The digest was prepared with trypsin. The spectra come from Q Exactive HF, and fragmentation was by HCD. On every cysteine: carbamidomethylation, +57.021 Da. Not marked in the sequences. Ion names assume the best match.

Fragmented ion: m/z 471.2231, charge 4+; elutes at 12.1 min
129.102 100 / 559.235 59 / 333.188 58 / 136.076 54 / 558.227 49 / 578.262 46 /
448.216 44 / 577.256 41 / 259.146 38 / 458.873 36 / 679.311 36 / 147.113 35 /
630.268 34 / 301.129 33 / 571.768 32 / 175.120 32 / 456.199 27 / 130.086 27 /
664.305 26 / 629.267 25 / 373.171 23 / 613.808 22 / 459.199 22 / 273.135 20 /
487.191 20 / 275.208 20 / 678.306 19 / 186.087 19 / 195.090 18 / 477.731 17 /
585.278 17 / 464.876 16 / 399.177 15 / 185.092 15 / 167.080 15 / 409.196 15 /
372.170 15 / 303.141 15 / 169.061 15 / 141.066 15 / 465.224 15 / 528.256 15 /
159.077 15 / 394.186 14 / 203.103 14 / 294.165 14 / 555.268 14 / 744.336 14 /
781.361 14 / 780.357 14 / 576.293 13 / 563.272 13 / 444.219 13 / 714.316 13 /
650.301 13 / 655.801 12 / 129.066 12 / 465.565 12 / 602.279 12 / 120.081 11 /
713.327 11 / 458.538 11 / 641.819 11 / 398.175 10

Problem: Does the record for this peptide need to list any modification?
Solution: Nope.

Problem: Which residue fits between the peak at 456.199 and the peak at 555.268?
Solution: A gap of 99.069 fits valine (V), residue mass 99.068.

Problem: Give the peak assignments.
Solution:
ion	m/z
y1	175.120
y4^2	259.146
y7^2	409.196
y7^3	273.135
y8^2	477.731
y9^2	528.256
y10^2	571.768
y12^2	664.305
y16^3	563.272
b2	195.090
b4	399.177
b5	456.199
b6	555.268
y6-17^2	372.170
y12-17^2	655.801
F immonium	120.081

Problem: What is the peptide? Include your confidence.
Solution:
1. HGFGGVGQSTHGQDDRAR: 0.99

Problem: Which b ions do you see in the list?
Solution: b2, b4, b5 and b6.